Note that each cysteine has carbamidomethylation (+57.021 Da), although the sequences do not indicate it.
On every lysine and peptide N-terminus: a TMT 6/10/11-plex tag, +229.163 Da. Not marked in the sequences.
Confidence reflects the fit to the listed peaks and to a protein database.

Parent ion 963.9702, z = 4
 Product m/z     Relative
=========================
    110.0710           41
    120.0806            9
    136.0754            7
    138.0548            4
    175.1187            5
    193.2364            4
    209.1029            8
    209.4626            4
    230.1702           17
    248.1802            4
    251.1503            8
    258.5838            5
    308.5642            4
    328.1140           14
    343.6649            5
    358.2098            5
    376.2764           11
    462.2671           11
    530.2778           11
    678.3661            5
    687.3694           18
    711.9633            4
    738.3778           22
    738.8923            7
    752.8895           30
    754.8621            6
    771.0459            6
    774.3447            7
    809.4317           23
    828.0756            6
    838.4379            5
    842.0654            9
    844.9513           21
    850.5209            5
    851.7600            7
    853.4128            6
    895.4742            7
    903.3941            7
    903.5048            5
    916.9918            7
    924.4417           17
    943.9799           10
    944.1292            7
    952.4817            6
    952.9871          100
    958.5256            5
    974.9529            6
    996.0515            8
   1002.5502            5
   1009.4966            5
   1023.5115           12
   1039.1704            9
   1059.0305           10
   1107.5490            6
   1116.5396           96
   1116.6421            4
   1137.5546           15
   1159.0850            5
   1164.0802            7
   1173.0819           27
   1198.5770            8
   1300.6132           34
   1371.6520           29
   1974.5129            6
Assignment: NADEDELKMIATDPDDIHAYNVADFESLSR, probability 0.99
Elemental formula: C160[13C]8H260N40[15N]2O59S
Explained intensity: 82%
Bonds covered: 21 of 29
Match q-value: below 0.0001
From protein: Collagen type XII alpha 1 chain (COL12A1, A0ABI7XGY5)
Organism: Felis catus
Neutral mass: 3851.852 Da
Matched peaks: 110.0710 (Imm-H) | 120.0806 (Imm-F) | 136.0754 (Imm-Y) | 175.1187 (y1) | 209.1029 (internal HA) | 230.1702 (cleaved tag) | 251.1503 (internal IH) | 328.1140 (internal DPD) | 358.2098 (y3-NH3) | 462.2671 (y4) | 530.2778 (b3) | 678.3661 (b8-H2O^2+) | 687.3694 (b8^2+) | 738.3778 (y6) | 752.8895 (b9^2+) | 754.8621 (y13^2+) | 774.3447 (b5) | 809.4317 (b10^2+) | 828.0756 (b18^3+) | 844.9513 (b11^2+) | 851.7600 (b19^3+) | 853.4128 (y7) | 895.4742 (b12^2+) | 903.3941 (b6) | 924.4417 (y8) | 943.9799 (b13-H2O^2+) | 944.1292 (b21^3+) | 952.9871 (b13^2+) | 974.9529 (y17^2+) | 1023.5115 (y9) | 1039.1704 (b24^3+) | 1059.0305 (b15^2+) | 1116.5396 (b16^2+) | 1137.5546 (y10) | 1164.0802 (b17-H2O^2+) | 1173.0819 (b17^2+) | 1300.6132 (y11) | 1371.6520 (y12)

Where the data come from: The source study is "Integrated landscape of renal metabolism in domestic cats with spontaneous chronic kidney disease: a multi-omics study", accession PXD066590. Sampled organism(s): Felis catus. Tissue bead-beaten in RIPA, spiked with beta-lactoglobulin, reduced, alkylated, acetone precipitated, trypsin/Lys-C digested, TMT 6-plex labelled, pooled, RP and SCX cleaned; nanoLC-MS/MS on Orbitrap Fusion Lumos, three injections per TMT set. Experimental condition: material: kidney medulla. Proteolysis: trypsin. Note that the instrument was Orbitrap Fusion Lumos.